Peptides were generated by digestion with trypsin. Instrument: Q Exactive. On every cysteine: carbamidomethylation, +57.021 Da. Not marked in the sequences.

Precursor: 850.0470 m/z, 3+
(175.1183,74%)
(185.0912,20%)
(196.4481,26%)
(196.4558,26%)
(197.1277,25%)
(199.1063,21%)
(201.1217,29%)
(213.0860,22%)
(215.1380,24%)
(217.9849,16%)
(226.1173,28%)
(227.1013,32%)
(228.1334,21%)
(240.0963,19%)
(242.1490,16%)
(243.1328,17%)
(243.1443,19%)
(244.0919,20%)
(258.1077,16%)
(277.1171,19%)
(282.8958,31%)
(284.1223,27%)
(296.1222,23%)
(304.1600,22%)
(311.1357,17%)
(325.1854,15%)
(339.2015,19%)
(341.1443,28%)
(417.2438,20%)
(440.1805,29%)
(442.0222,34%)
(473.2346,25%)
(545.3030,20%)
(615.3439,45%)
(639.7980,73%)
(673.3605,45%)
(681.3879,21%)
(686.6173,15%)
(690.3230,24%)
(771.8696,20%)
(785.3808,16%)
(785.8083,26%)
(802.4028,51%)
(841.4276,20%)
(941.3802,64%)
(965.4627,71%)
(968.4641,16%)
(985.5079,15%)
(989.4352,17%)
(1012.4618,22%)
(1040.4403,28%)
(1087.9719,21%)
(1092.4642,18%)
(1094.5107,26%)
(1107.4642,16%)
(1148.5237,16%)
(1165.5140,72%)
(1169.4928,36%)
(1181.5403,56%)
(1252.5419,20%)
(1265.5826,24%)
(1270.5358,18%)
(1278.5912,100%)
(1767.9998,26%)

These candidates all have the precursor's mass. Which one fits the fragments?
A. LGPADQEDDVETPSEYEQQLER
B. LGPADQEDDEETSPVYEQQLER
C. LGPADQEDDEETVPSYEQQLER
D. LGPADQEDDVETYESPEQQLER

Answer A: LGPADQEDDVETPSEYEQQLER. Counting the matched b and y ions gives 17 for A, 9 for B, 9 for C and 14 for D.

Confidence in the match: almost certain
Matched peaks:
175.1183	y1
185.0912	int. PS
199.1063	int. TP
215.1380	int. LE-CO
226.1173	int. GPA
240.0963	int. QE-H2O
242.1490	int. QL
243.1328	int. LE
244.0919	int. DQ
258.1077	int. QE
284.1223	int. PAD
304.1600	y2
339.2015	b4
341.1443	int. GPAD
417.2438	y3
545.3030	y4
639.7980	y10 2+
673.3605	y5
690.3230	y11 2+
785.3808	y6-NH3
802.4028	y6
941.3802	b9
965.4627	y7
1040.4403	b10
1094.5107	y8
1169.4928	b11
1181.5403	y9
1270.5358	b12
1278.5912	y10